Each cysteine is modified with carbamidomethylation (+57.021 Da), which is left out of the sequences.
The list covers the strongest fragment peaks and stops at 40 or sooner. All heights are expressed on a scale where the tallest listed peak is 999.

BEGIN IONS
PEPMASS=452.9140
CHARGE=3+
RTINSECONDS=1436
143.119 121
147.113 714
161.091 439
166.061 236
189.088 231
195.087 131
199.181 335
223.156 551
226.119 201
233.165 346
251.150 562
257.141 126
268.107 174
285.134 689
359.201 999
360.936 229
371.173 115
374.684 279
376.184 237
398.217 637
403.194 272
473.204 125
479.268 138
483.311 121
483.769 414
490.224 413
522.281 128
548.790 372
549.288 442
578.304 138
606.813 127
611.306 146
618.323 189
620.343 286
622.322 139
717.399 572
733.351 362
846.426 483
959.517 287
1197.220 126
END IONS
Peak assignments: 147.11 y1, 398.22 b3, 846.43 y7, 549.29 y9 2+ iso1, 490.22 y4, 548.79 y9 2+, 733.35 y6, 233.17 a2, 959.52 y8, 376.18 y3, 618.32 y5, 622.32 y10 2+, 473.20 y4-NH3
Assignment: LFHLIDKNNDK
Confidence in the match: 99%
Other candidates: nothing close
Modifications: none; Monoisotopic mass: 1355.7197 Da; Explained intensity: 38%; Backbone bonds with an ion: 9 of 10

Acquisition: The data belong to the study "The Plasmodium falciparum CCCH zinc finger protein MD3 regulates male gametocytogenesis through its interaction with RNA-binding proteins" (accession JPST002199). The study asks how the CCCH zinc finger protein MD3 controls male gametocyte development in Plasmodium falciparum. Proximity labelling (BioID) of MD3 in gametocytes, followed by mass spectrometry of the biotinylated proteins, was used to map its interaction network. Sample details: organism: Plasmodium falciparum. Proteins were subjected to digestion with trypsin. Tandem mass spectra were obtained by HCD.